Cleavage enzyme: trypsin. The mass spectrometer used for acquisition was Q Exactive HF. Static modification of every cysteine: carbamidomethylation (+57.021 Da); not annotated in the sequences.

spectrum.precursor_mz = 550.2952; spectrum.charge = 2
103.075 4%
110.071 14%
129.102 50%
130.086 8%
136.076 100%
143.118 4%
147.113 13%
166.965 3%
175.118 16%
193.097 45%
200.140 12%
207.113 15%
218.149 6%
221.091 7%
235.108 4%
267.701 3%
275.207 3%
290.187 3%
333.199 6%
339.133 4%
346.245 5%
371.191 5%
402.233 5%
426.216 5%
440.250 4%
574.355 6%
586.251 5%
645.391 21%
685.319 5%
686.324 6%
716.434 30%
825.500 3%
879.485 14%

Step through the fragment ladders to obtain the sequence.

Precursor m/z 550.2952 at 2+ works out to 1098.576 Da neutral mass.

Reading from the C-terminal end, the y series starts at water plus a proton (19.018):
y1 147.113: +128.095 = K
y2 275.207: +128.094 = K
y3 346.245: +71.038 = A
y5 574.355: +228.110 = tentatively D + L/I, or E + V, or M + P, order unknown
y6 645.391: +71.036 = A
y7 716.434: +71.043 = A
y8 879.485: +163.051 = Y
How far from the last y ion to MH+? 220.10 = tentatively G + Y, order unknown

These steps get as far as [gap 220.10]YAA[gap 228.110]AKK, leaving the gaps open.

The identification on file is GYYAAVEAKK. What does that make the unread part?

GY accounts for the 220.10 gap (calc. 220.085).
VE accounts for the 228.110 gap (calc. 228.111).
Its calculated mass is 1098.571 Da, and the precursor gives 1098.576.

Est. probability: 99%
Peak labels:
147.113  y_1
275.207  y_2
346.245  y_3
574.355  y_5
645.391  y_6
716.434  y_7
879.485  y_8
440.250  y_8++
221.091  b_2
129.102  y_1-H2O
130.086  y_1-NH3
193.097  a_2
200.140  internal AK
207.113  internal YA-CO
235.108  internal YA
371.191  internal AAVE
136.076  imm(Y)